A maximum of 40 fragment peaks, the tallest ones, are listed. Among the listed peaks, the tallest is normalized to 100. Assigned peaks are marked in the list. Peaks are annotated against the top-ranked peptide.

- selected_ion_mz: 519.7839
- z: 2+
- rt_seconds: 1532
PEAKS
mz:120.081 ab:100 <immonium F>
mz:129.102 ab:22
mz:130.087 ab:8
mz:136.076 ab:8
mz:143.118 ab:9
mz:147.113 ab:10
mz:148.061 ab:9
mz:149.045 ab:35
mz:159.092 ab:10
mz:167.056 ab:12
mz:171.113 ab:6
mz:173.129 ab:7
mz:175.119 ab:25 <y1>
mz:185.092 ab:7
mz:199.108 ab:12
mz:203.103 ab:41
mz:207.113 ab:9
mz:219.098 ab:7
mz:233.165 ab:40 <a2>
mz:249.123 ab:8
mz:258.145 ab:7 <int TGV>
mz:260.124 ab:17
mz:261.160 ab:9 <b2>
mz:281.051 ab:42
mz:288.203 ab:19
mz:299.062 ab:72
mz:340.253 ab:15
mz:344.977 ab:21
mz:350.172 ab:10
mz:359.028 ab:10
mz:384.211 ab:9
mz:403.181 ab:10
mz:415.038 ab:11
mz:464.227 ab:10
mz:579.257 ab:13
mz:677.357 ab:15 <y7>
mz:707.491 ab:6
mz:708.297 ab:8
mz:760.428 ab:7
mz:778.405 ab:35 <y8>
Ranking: {"FLTGVTSSAR": "50%"}
Observed mass: 1037.553 Da

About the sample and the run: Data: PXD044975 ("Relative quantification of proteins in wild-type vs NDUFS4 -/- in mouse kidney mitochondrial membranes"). The sample analysed here came from Mus musculus. Sample conditions: material: kidney mitochondrial membranes; genotype: wild type; health: healthy; time: age 4-5 weeks. Digestion: trypsin. The fragmentation method was HCD, and the measurements were made on Q Exactive HF.